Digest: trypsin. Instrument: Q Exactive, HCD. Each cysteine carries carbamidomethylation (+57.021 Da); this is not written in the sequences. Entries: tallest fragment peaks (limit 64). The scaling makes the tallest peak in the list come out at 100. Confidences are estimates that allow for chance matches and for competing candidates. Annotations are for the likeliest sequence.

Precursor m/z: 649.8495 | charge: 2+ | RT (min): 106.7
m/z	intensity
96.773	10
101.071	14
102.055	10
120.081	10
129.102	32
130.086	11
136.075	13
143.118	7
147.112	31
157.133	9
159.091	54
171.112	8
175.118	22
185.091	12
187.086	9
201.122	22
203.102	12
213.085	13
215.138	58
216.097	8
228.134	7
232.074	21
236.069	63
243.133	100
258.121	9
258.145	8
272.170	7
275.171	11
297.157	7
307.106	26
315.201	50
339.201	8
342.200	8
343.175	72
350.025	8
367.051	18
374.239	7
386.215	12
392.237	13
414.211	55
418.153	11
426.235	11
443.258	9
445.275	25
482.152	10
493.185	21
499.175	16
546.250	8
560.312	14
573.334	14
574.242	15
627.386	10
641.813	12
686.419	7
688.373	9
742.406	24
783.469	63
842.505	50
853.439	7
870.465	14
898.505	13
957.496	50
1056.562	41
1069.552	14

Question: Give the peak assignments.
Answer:
ion	m/z
y1 +K	147.112
y3 +PA	315.201
y4 +Q	443.258
y6 +AI	627.386
y7 +D	742.406
y8 +Q	870.465
y9 +S	957.496
y10 +V	1056.562
b2 +LE	243.133
b3 +V	342.200
y1-H2O	129.102
y1-NH3	130.086
y2-NH3	201.122
y4-NH3	426.235
y8-NH3	853.439
a2	215.138
int(QPA)	297.157
int(IQP)	339.201
immonium Q	101.071
immonium E	102.055

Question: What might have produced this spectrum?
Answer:
1) LEVSQDAIQPAK - near certain, 99%
Apparently also in the isolation window: ETGNDPLQAVQK, charge 2, m/z 650.33; its peaks: y2 275.171, y3 374.239, y4 445.275, y5 573.334, y6 686.419, y7 783.469, y10 1069.552